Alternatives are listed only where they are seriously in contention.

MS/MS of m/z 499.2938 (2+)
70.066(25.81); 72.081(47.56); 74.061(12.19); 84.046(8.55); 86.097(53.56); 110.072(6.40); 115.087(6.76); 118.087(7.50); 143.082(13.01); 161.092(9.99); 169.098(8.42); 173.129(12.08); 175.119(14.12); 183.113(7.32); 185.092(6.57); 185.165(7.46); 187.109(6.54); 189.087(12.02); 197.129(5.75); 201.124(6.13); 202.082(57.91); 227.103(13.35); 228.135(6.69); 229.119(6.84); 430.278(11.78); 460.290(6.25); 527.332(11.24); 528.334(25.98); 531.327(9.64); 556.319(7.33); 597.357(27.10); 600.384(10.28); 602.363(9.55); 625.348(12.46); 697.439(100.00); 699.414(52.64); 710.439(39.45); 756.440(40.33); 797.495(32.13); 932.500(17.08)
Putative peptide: AAVGPAAALTR
Confidence: secure
Error: +1.4 ppm; Share of listed intensity explained: 38%; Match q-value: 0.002; Neutral mass: 996.573 Da
Ion assignments: 86.097 L/I immonium, 699.414 y(7), 72.081 V immonium, 756.440 y(8), 70.066 P immonium, 175.119 y(1), 143.082 b(2), 74.061 T immonium, 531.327 y(5), 602.363 y(6), 115.087 a(2), 228.135 int. AVG, 460.290 y(4)

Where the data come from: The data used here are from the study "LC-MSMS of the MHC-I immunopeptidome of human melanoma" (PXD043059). The sample was prepared from Homo sapiens. Sample conditions: extract: MHC class I immunoprecipitated peptides. Was there a digestion step? No, the peptides were measured without protease treatment. Data were collected on orbitrap.